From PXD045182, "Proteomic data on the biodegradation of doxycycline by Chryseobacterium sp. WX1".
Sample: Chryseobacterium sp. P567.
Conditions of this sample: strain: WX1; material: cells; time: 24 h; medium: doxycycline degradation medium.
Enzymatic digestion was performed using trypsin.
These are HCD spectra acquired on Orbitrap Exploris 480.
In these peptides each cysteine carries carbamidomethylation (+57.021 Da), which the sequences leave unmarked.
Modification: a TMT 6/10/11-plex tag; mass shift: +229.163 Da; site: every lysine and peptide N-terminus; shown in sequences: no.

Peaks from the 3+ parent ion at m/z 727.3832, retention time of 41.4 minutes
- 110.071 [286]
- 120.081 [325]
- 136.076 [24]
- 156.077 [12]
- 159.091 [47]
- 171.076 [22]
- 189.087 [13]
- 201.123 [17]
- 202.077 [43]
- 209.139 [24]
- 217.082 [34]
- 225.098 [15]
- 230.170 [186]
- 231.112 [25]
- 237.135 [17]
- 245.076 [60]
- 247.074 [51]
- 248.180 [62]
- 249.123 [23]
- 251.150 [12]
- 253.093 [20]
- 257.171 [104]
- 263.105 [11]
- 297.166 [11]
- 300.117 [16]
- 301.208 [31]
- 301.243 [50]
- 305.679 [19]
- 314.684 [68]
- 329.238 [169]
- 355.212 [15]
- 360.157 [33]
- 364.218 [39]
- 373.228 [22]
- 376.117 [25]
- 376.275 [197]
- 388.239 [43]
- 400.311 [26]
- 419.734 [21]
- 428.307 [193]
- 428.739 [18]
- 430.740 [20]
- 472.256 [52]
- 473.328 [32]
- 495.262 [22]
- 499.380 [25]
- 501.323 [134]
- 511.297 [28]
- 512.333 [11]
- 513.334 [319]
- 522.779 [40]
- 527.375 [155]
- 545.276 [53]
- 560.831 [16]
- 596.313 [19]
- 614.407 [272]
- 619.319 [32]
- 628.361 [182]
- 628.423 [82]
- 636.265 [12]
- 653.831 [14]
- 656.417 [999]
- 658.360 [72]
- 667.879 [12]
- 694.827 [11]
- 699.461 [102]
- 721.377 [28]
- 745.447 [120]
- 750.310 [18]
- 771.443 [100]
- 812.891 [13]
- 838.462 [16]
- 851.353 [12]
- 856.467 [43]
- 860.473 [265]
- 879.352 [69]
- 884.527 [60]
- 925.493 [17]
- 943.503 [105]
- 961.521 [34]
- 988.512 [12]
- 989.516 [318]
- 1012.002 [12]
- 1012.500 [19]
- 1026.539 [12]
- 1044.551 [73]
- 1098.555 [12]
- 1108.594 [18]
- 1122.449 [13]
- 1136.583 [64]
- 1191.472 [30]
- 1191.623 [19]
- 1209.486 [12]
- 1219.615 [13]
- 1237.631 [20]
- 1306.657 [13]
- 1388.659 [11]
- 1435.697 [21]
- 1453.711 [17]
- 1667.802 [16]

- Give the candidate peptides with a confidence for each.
  ASILMDEFTSDIDHK [99%]

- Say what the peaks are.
  110.071 is Imm-H | 120.081 is Imm-F | 171.076 is int(TS-H2O) | 189.087 is int(TS) | 201.123 is int(SI) | 217.082 is int(DE-CO) | 225.098 is int(DH-CO) | 230.170 is cleaved tag | 231.112 is int(FT-H2O) | 245.076 is int(DE) | 247.074 is int(MD) | 249.123 is int(FT) | 253.093 is int(DH) | 257.171 is y2++ | 301.208 is b1+ | 305.679 is y3-H2O++ | 314.684 is y3++ | 360.157 is int(LMD) | 376.117 is int(MDE) | 376.275 is y1+ | 388.239 is b2+ | 419.734 is y5-H2O++ | 428.739 is y5++ | 472.256 is y6++ | 473.328 is a3+ | 501.323 is b3+ | 513.334 is y2+ | 522.779 is y7++ | 596.313 is y8++ | 614.407 is b4+ | 628.361 is y3+ | 721.377 is prec-H2O+++ | 745.447 is b5+ | 838.462 is y5-H2O+ | 856.467 is y5+ | 860.473 is b6+ | 925.493 is y6-H2O+ | 943.503 is y6+ | 961.521 is a7+ | 989.516 is b7+ | 1026.539 is y7-H2O+ | 1044.551 is y7+ | 1108.594 is a8+ | 1136.583 is b8+ | 1191.623 is y8+ | 1219.615 is b9-H2O+ | 1237.631 is b9+ | 1306.657 is b10-H2O+ | 1435.697 is y10+ | 1667.802 is b13+

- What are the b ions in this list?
  b1, b2, b3, b4, b5, b6, b7, b8, b9 and b13.

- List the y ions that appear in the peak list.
  y1, y2, y3, y5, y6, y7, y8 and y10.